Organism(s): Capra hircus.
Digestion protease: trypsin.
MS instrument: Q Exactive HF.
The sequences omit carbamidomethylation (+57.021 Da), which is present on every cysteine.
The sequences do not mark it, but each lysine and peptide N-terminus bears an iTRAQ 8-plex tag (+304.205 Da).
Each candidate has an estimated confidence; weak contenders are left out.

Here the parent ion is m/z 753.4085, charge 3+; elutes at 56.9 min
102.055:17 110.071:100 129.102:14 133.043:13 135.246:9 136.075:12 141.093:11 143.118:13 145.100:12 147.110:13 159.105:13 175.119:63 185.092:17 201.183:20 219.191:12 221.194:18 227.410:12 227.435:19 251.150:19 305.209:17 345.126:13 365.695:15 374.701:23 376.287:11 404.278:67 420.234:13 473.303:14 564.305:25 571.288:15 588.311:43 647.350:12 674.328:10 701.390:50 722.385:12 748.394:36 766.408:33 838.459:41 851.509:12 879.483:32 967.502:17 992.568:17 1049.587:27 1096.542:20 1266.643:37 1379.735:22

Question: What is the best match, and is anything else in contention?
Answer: VCTTLLGLEEHLNALDR, almost certain

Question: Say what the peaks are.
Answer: 110.071: immonium H, 404.278: b1, 175.119: y1, 701.390: y6, 588.311: y5, 838.459: y7, 1266.643: y11, 748.394: b4-H2O, 766.408: b4, 879.483: b5, 1049.587: b7, 564.305: b2, 1379.735: y12, 1096.542: y9, 251.150: int. HL, 992.568: b6, 102.055: immonium E, 967.502: y8, 571.288: y5-NH3, 133.043: immonium C(cam), 647.350: b3-H2O, 376.287: a1